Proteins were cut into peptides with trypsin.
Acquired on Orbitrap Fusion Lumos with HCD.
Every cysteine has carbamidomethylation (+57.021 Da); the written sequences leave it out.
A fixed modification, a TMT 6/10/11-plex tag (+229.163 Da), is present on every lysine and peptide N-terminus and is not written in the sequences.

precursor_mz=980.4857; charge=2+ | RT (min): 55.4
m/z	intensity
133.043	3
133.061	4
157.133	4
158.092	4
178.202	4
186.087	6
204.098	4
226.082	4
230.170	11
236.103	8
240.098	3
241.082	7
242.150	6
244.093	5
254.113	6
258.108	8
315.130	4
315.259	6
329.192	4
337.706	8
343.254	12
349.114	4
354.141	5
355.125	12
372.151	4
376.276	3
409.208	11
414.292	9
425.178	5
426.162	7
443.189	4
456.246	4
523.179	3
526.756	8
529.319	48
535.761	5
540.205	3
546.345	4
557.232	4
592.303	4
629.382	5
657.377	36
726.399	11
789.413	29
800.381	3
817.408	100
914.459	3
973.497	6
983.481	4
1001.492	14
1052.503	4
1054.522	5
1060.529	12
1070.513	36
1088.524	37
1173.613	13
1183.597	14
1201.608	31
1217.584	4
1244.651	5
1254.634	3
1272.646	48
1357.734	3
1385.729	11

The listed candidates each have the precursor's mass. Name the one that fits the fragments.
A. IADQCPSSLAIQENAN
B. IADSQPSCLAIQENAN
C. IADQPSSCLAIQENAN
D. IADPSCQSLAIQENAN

A = IADQCPSSLAIQENAN.

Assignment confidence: confident, 99%
Annotated peaks:
m/z 817.408: b5
m/z 1272.646: b10
m/z 529.319: b3
m/z 1088.524: b8
m/z 657.377: b4
m/z 1070.513: b8-18
m/z 1201.608: b9
m/z 789.413: a5
m/z 1183.597: b9-18
m/z 1001.492: b7
m/z 1173.613: a9
m/z 343.254: b1
m/z 1060.529: a8
m/z 1385.729: b11
m/z 230.170: cleaved tag
m/z 414.292: b2
m/z 258.108: internal QE
m/z 315.259: a1
m/z 186.087: y2-18
m/z 973.497: a7
m/z 242.150: internal IQ
m/z 1244.651: a10
m/z 629.382: a4
m/z 354.141: internal QEN-18
m/z 244.093: internal DQ
m/z 372.151: internal QEN
m/z 983.481: b7-18
m/z 456.246: internal PSSLA
m/z 133.061: y1
m/z 315.130: internal ADQ
m/z 557.232: y5-18
m/z 443.189: internal QENA
m/z 204.098: y2
m/z 1254.634: b10-18
m/z 914.459: b6
m/z 1357.734: a11
m/z 240.098: internal QE-18
m/z 800.381: b5-17
m/z 133.043: immonium C(cam)